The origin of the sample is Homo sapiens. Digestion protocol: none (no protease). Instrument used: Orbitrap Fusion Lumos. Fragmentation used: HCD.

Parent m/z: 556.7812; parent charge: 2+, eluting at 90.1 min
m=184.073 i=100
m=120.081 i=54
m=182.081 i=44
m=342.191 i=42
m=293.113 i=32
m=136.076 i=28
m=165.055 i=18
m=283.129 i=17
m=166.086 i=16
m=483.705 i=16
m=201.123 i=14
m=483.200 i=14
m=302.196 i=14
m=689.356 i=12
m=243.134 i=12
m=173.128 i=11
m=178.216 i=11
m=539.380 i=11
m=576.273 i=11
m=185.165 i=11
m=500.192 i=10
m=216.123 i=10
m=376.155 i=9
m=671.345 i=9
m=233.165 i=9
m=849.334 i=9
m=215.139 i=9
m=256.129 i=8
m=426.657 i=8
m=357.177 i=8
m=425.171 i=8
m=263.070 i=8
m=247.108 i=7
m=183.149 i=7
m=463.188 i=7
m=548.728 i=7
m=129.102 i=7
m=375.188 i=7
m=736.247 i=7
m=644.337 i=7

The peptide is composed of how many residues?
The peptide has 9 residues.

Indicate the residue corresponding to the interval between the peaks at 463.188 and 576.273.
The gap comes to 113.085. The residue that fits is leucine or isoleucine (L/I), residue mass 113.084.

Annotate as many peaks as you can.
m/z 136.076: imm(Y)
m/z 173.128: a2+
m/z 182.081: y1+
m/z 201.123: b2+
m/z 293.113: y2-H2O+
m/z 376.155: internal M(ox)DL
m/z 463.188: b4+
m/z 576.273: b5+
m/z 671.345: b6-H2O+
m/z 689.356: b6+

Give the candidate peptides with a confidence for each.
TVM(ox)DLLLEY (confidence 99%)